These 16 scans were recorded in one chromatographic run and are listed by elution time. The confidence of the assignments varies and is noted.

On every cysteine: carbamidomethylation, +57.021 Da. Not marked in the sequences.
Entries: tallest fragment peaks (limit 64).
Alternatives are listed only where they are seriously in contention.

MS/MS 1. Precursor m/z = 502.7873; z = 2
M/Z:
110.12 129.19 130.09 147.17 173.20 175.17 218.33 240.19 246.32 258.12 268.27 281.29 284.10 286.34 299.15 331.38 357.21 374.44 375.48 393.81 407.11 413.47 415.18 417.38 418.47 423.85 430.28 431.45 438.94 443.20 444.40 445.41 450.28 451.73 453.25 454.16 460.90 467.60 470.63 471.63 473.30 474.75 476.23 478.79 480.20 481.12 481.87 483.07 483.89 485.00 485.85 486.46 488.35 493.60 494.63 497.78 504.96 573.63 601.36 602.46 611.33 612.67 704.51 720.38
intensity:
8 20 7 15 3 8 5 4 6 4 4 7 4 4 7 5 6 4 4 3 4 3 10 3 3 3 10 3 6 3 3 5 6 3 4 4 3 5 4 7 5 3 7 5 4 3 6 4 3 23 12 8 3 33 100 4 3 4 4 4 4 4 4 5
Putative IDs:
  QQHTLLHK (0.65)
  IGNKM[Oxidation]AKAR (0.15)
Different peptides fit this precursor.
Precursor neutral mass: 1003.560 Da
Peaks accounted for (best match):
110.12 immonium H
129.19 y1-H2O
147.17 y1
240.19 b2-NH3
284.10 y2
493.60 precursor-H2O 2+
494.63 precursor-NH3 2+
611.33 y5

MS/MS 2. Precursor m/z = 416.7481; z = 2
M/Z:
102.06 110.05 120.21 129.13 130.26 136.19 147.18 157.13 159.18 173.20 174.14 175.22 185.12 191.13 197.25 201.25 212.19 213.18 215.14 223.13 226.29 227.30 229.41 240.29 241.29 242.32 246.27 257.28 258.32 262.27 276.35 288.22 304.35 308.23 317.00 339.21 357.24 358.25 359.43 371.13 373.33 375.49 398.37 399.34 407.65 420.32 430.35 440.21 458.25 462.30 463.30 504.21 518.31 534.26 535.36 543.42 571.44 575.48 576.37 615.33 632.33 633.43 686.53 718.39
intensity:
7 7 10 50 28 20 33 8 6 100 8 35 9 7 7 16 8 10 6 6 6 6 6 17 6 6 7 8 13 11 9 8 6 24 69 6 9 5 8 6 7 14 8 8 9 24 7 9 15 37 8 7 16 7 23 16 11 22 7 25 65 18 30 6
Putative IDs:
  RTLSIDK (0.90)
Modified residues: none
Precursor error: +0.3 ppm
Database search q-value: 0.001
Precursor neutral mass: 831.482 Da
Peaks accounted for:
129.13 a1
147.18 y1
240.29 b2-H2O
258.32 b2
262.27 y2
430.35 a4
458.25 b4
462.30 y4
463.30 y4 13C
571.44 b5
575.48 y5
576.37 y5 13C
686.53 b6

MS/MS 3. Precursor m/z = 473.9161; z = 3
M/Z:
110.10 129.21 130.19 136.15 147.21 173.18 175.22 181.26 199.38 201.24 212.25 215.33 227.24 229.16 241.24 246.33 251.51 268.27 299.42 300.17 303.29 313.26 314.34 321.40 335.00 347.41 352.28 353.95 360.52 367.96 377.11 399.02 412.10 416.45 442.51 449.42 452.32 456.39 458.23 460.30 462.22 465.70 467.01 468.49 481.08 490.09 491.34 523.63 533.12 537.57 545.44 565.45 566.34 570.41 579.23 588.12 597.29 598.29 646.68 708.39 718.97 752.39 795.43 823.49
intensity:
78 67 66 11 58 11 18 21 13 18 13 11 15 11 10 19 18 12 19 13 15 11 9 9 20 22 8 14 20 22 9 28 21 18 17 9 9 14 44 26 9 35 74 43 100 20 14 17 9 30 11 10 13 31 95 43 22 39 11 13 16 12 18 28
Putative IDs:
  KTTEENQELVTK (0.98)
Modified residues: none
Precursor error: +0.8 ppm
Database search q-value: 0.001
Source protein: Autophagy-related protein 16 domain-containing protein (Atg16l1, Q3TQX8)
Residues: 182-193
Precursor neutral mass: 1418.726 Da
Peaks accounted for:
129.21 y1-H2O
147.21 y1
212.25 b2-H2O
303.29 a3
313.26 b3-H2O
347.41 y3
352.28 b6 2+
416.45 y7 2+ or b7 2+
460.30 y4 or b4
481.08 y8 2+ or b8 2+
537.57 b9 2+
545.44 y9 2+
646.68 y11 2+

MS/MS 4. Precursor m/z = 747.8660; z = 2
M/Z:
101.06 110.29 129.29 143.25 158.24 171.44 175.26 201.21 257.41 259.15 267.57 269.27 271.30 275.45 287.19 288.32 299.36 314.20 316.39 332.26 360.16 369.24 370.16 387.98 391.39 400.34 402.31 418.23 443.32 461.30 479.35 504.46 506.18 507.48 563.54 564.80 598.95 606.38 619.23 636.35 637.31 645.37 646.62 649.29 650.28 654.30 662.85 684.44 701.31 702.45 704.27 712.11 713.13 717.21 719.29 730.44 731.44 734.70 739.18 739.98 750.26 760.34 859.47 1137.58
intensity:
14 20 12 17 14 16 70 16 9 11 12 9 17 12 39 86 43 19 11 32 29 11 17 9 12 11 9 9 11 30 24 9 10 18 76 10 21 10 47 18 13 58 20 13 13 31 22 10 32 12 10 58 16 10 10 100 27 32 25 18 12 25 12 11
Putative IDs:
  GIQAHEVDNEVQR (0.99)
Modified residues: none
Precursor error: -3.2 ppm
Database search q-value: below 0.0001
Source protein: ABC-type organic anion transporter ABCA8A (Abca8a, Q8K442)
Residues: 585-597
Precursor neutral mass: 1493.717 Da
Peaks accounted for:
110.29 immonium H
143.25 a2
158.24 y1-NH3
171.44 b2
175.26 y1
271.30 a3
299.36 b3
370.16 b4
402.31 y3
479.35 a5
507.48 b5
563.54 y9 2+
598.95 y10 2+
636.35 b6
645.37 y5
739.18 precursor-H2O 2+
760.34 y6
859.47 y7

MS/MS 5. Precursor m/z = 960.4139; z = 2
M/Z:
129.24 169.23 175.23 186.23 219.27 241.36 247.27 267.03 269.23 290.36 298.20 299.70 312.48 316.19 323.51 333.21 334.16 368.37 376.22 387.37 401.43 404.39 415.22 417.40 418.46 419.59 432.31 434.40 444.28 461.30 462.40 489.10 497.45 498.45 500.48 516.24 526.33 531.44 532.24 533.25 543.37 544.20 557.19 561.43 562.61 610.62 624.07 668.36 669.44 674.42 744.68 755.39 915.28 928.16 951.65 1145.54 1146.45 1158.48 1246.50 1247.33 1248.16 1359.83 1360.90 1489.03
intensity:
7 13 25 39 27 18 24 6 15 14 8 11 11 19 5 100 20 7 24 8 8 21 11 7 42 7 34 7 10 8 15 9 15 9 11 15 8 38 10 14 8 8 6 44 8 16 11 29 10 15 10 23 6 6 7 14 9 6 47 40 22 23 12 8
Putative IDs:
  GQM[Oxidation]VEITDDCSHLQDR (0.99)
Modified residues: oxidation on M3
Precursor error: -0.9 ppm
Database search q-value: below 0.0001
Precursor neutral mass: 1918.813 Da
Peaks accounted for:
169.23 b2-NH3
175.23 y1
186.23 b2
290.36 y2
316.19 b3-NH3
333.21 b3
401.43 y3-NH3
404.39 a4
415.22 b4-NH3
418.46 y3
419.59 y3 13C
432.31 b4
531.44 y4
532.24 y4 13C
533.25 a5
543.37 b5-H2O
561.43 b5
562.61 b5 13C
624.07 y10 2+
668.36 y5
669.44 y5 13C
674.42 b6
755.39 y6
915.28 y7
951.65 precursor-H2O 2+
1145.54 y9
1146.45 y9 13C
1246.50 y10
1247.33 y10 13C
1359.83 y11
1360.90 y11 13C

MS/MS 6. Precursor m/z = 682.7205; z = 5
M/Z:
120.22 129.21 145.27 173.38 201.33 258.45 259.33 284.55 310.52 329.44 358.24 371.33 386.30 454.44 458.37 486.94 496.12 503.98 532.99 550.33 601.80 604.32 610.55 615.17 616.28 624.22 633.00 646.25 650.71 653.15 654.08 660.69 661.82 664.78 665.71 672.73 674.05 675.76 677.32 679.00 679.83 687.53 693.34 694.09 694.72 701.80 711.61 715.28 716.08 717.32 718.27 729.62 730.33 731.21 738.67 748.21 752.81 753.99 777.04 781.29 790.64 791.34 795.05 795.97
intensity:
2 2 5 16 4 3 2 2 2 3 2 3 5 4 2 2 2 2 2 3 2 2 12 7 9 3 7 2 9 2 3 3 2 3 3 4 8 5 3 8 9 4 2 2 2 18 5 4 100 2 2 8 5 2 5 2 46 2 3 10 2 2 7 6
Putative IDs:
  VTGANCLQRHKRPDNTEDSDSVLNDMSHGR (0.90)
Modified residues: only the fixed ones
Precursor error: +0.4 ppm
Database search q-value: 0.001
Source protein: T-cell immunoglobulin and mucin domain-containing protein 4 (Timd4, Q6U7R4)
Residues: 305-334
Precursor neutral mass: 3408.566 Da
Peaks accounted for:
679.00 precursor-H2O 5+
716.08 b7
781.29 y14 2+

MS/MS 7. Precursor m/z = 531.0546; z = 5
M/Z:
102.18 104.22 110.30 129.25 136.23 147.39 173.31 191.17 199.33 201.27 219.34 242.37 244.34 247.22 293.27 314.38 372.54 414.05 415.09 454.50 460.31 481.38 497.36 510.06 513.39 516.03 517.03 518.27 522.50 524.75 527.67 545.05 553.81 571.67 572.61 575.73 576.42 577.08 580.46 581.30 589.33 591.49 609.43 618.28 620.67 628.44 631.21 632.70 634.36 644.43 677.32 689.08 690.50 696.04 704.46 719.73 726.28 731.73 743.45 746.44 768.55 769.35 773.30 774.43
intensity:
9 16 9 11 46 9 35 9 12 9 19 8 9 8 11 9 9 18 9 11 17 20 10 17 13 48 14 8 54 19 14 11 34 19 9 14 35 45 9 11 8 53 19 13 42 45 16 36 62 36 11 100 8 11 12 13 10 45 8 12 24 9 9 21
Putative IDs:
  MSIQEYELIHQDKEDESCLRK (0.95)
Modified residues: only the fixed ones
Precursor error: -0.0 ppm
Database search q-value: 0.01
Source protein: Phosducin (Pdc, Q9QW08)
Residues: 70-90
Precursor neutral mass: 2650.237 Da
Peaks accounted for:
104.22 immonium M
136.23 immonium Y
191.17 a2
219.34 b2
454.50 y7 2+
460.31 b4
516.03 y12 3+
527.67 precursor-H2O 5+
576.42 y4
589.33 b5
634.36 y15 3+
704.46 y11 2+
731.73 y17 3+
773.30 y12 2+
774.43 y6-H2O or y18 3+

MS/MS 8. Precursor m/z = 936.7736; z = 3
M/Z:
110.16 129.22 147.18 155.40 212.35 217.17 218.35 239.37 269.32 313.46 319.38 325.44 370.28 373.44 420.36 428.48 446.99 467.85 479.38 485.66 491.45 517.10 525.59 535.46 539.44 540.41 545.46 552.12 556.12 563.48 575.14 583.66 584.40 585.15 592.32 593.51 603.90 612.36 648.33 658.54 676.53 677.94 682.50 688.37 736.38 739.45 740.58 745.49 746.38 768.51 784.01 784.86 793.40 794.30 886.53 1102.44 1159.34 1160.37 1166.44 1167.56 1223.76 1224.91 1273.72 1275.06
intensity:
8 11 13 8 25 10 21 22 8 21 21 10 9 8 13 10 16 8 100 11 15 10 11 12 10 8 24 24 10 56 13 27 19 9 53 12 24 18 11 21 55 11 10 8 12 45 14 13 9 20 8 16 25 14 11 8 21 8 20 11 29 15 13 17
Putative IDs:
  HTGPGILSM[Oxidation]ANAGPNTNGSQFFICTAK with an M+1 precursor (0.90)
Modified residues: oxidation on M9
Precursor neutral mass: 2807.299 Da (M+1 peak)
Peaks accounted for:
129.22 y1-H2O
147.18 y1
218.35 y2
239.37 b2
319.38 y3
479.38 y4
491.45 b10 2+
535.46 a6
545.46 b6-H2O
563.48 b6
592.32 y5
593.51 y5 13C
612.36 b13 2+
658.54 b7-H2O
676.53 b7
739.45 y6
740.58 y6 13C
745.49 b8-H2O
768.51 b16 2+
784.01 y14-H2O 2+
886.53 y7
1223.76 b13
1224.91 b13 13C

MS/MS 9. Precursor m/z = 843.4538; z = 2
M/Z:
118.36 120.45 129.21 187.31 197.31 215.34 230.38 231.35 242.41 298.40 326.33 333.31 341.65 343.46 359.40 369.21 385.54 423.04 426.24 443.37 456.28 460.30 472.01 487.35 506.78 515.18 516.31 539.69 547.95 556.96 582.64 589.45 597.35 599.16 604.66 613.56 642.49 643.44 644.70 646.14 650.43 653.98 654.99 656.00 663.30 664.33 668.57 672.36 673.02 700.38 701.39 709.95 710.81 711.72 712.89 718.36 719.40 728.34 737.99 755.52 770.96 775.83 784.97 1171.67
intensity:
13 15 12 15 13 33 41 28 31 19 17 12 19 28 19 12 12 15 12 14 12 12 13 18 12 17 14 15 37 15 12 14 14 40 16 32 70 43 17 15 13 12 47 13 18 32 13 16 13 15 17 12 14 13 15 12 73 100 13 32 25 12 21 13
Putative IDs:
  FDDHKGPTITLTQIV with an M+1 precursor (0.85)
Modified residues: none
Precursor neutral mass: 1684.893 Da (M+1 peak)
Peaks accounted for:
118.36 y1
359.40 y3
443.37 y4-NH3
460.30 y4
487.35 a4
515.18 b4
613.56 b11 2+
664.33 b12 2+
672.36 a6
700.38 b6
728.34 b13 2+

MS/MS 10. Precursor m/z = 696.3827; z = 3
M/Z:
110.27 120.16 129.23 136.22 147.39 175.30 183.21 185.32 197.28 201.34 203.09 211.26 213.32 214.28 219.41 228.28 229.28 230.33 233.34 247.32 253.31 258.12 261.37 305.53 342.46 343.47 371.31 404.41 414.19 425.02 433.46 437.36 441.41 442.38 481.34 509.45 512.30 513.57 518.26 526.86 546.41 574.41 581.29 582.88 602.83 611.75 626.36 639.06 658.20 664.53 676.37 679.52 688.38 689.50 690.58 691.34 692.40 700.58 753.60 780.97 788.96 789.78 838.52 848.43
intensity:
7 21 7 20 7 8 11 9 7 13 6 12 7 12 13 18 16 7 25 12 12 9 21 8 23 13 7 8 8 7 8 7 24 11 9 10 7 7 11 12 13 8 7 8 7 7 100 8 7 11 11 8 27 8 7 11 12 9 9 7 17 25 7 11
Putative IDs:
  EKVPGKLGGSVLGLSM[Oxidation]EEIK (0.45)
Precursor neutral mass: 2086.126 Da
Peaks accounted for:
258.12 b2
371.31 y3-H2O
518.26 y4
526.86 b11 2+
788.96 y15 2+
838.52 a9
848.43 y7-NH3 or b9-H2O

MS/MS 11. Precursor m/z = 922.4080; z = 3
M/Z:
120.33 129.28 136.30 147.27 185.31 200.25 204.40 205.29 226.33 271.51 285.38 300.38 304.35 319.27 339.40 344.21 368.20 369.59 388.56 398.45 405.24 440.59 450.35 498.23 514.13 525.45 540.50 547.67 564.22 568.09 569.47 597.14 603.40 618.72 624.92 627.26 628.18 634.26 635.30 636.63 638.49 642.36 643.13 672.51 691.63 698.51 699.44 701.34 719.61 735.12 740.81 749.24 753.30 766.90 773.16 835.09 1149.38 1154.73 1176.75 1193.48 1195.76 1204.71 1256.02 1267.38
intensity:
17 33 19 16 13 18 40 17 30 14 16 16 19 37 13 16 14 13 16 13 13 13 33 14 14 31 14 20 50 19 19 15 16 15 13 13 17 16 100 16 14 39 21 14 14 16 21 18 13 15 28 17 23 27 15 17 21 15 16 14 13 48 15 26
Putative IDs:
  FGVPQIGEFYGATECNCSIANMDGK (0.99)
Modified residues: only the fixed ones
Precursor error: +3.3 ppm
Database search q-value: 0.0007
Source protein: Long-chain fatty acid transport protein 1 (Slc27a1, Q60714)
Residues: 378-402
Precursor neutral mass: 2764.202 Da
Peaks accounted for:
129.28 y1-H2O
136.30 immonium Y
147.27 y1
204.40 y2
304.35 b3
319.27 y3
450.35 y4
564.22 y5
624.92 b12-H2O 2+
634.26 b12 2+
635.30 y6
642.36 b6
699.44 b7
749.24 b14 2+
1195.76 b11

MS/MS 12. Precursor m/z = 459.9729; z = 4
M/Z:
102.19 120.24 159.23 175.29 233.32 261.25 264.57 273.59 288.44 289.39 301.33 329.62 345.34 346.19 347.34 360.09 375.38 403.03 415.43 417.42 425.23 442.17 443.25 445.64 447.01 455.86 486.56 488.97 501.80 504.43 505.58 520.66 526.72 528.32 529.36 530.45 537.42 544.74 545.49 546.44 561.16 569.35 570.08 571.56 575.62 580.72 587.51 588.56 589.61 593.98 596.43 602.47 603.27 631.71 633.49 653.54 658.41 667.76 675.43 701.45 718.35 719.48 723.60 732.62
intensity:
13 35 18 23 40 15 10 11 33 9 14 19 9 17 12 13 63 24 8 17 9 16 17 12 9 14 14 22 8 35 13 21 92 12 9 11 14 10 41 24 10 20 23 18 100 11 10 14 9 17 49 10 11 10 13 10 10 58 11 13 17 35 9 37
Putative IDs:
  KLDSTGCVCPSGLSPMK (0.80)
Precursor neutral mass: 1835.862 Da
Peaks accounted for:
273.59 b5 2+
288.44 y5 2+
375.38 y3
455.86 precursor-H2O 4+
488.97 y9 2+
545.49 b5
575.62 y5
602.47 b6
719.48 y7

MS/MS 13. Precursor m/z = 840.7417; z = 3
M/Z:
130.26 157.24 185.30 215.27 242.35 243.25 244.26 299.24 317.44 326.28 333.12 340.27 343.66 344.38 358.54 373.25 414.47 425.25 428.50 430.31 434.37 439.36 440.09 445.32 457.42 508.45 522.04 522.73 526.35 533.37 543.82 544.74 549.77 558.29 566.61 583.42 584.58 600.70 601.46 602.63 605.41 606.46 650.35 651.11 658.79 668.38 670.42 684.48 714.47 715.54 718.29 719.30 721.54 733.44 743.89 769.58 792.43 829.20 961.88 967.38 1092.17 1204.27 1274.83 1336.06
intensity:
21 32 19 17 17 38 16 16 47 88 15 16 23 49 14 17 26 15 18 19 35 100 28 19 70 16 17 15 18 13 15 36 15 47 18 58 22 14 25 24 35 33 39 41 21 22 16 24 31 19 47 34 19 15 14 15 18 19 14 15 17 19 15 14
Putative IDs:
  WNTDNTLGTEIAIEDQICQGLK with an M+1 precursor (0.90)
Modified residues: only the fixed ones
Precursor neutral mass: 2519.203 Da (M+1 peak)
Peaks accounted for:
130.26 y1-NH3
242.35 y2-H2O
299.24 y3-H2O
317.44 y3
445.32 y4
605.41 y5
658.79 b12 2+
718.29 y6
1274.83 y11

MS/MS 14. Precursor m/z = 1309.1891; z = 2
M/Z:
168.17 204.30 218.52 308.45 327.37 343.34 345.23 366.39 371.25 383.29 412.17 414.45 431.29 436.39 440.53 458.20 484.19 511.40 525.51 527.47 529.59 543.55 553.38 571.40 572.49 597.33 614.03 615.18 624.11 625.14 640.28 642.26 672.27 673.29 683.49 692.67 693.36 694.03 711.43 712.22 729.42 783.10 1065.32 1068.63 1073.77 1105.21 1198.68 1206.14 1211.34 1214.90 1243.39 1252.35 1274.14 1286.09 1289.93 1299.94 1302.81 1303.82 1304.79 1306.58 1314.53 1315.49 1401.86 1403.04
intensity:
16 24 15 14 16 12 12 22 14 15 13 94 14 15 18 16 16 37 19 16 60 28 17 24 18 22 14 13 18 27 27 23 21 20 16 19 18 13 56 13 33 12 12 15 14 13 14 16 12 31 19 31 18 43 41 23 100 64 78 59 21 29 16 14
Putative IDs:
  LSAGELASLSASQVPTALTFEEPVAK with an M+1 precursor (0.90)
Modified residues: none
Precursor neutral mass: 2616.364 Da (M+1 peak)
Peaks accounted for:
414.45 y4
458.20 b5
543.55 y5 or a6
553.38 b6-H2O
571.40 b6
642.26 b7
672.27 y6
711.43 b8-H2O
729.42 b8
1198.68 b13-NH3
1252.35 y25 2+
1299.94 precursor-H2O 2+
1302.81 y12
1303.82 y12 13C
1401.86 y13
1403.04 y13 13C

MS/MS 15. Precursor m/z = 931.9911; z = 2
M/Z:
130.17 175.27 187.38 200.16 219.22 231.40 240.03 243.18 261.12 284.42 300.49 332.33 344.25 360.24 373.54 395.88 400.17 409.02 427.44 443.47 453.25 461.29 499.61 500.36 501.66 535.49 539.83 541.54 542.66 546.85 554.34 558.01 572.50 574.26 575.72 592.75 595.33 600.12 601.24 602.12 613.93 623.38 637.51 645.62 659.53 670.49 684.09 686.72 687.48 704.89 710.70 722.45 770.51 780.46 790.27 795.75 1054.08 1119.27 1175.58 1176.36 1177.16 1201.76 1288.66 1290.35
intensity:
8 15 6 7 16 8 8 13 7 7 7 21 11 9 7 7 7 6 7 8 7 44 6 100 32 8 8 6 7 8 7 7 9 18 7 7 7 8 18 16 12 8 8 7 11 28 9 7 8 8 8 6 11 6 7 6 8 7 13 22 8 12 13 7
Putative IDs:
  M[Oxidation]ALELLTQEFGIPVER with an M+1 precursor (0.90)
Modified residues: oxidation on M1
Precursor neutral mass: 1861.968 Da (M+1 peak)
Peaks accounted for:
175.27 y1
219.22 b2
332.33 b3
443.47 b4-H2O
461.29 b4
500.36 y4
574.26 b5
595.33 y5-H2O
659.53 a6
670.49 y6
687.48 b6
770.51 b7-H2O
1175.58 y10 or b10-NH3
1288.66 y11

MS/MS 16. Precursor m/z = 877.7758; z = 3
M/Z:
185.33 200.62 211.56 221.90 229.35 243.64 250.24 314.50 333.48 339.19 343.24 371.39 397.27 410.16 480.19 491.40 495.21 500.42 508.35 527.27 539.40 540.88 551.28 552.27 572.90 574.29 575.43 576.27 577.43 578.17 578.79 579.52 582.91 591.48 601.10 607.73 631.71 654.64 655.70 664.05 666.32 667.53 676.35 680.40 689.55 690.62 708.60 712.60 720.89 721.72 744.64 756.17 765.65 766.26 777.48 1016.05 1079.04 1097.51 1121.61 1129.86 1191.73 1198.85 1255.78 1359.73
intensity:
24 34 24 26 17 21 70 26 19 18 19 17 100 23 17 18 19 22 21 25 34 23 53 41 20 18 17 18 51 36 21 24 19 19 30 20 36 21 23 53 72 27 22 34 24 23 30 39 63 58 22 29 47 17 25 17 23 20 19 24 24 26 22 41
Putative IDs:
  IDDFIHSLEQQNIALEVDAFGTR (0.99)
Modified residues: none
Precursor error: +3.0 ppm
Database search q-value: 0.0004
Source protein: ABC-type organic anion transporter ABCA8A (Abca8a, Q8K442)
Residues: 923-945
Precursor neutral mass: 2630.306 Da
Peaks accounted for:
229.35 b2
333.48 y3
371.39 b6 2+
480.19 y4
491.40 b4
551.28 y5
664.05 b11 2+
666.32 y6
720.89 b12 2+
765.65 y7
777.48 b13 2+
1191.73 y11
1198.85 b10

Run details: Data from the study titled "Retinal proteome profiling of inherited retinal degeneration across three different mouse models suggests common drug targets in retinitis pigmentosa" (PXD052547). Species sampled: Mus musculus. The study profiles the retinal proteome of three inherited retinal degeneration mouse models (rd10, RhoP23H/WT and Rpe65 knockout) against age- and sex-matched wild-type mice to find shared disease pathways and drug targets in retinitis pigmentosa. Cohorts were raised at two institutions and measured in three facilities with data-dependent or data-independent acquisition. The runs here are P23H heterozygous retinas from one data-dependent acquisition cohort. Sample details: material: retina; genotype: RhoP23H/WT heterozygous; health: retinitis pigmentosa model (autosomal dominant). The proteins were cleaved with trypsin. Mass spectrometer: Orbitrap Fusion Lumos. Fragmentation method: HCD. Low-resolution MS/MS; allow 0.5 m/z on fragment masses.